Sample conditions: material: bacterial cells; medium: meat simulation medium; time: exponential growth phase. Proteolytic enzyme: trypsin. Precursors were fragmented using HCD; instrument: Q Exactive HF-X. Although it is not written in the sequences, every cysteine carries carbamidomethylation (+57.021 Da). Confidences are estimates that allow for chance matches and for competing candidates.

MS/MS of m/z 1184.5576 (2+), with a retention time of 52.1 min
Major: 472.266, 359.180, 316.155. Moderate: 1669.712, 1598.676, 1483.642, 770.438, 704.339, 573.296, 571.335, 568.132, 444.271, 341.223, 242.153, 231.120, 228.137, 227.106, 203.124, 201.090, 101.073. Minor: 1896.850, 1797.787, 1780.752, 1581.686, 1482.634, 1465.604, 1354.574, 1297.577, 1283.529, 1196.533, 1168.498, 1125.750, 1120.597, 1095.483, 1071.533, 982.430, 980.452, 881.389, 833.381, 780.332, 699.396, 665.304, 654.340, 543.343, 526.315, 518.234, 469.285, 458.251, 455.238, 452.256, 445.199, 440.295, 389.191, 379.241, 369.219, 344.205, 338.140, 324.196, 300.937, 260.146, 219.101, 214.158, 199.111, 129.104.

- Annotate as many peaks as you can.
    219.101 y2
  316.155 y3
  445.199 y4
  573.296 y5
  704.339 y6
  833.381 y7
  980.452 y8
  1095.483 y9
  1196.533 y10
  1297.577 y11
  1483.642 y13
  1598.676 y14
  1669.712 y15
  1797.787 y16
  1896.850 y17
  231.120 b2
  359.180 b3
  472.266 b4
  571.335 b5
  699.396 b6
  770.438 b7
  1071.533 b10
  201.090 y2-H2O
  1780.752 y16-NH3
  455.238 b4-NH3
  203.124 a2
  444.271 a4
  543.343 a5
  199.111 internal EP-CO
  214.158 internal QL-CO
  227.106 internal EP
  228.137 internal VQ
  242.153 internal QL
  260.146 internal MK
  341.223 internal VQL
  389.191 internal EMK
  440.295 internal VQLV
  469.285 internal QLVQ
  518.234 internal EMKE
  101.073 imm(Q)

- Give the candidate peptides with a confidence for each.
  - MVQLVQADGETTDFEMKEPEA, 99%

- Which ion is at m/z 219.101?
  Ion: y2. m/z: 219.101. Corresponds to the last 2 residues (EA), charge 1+.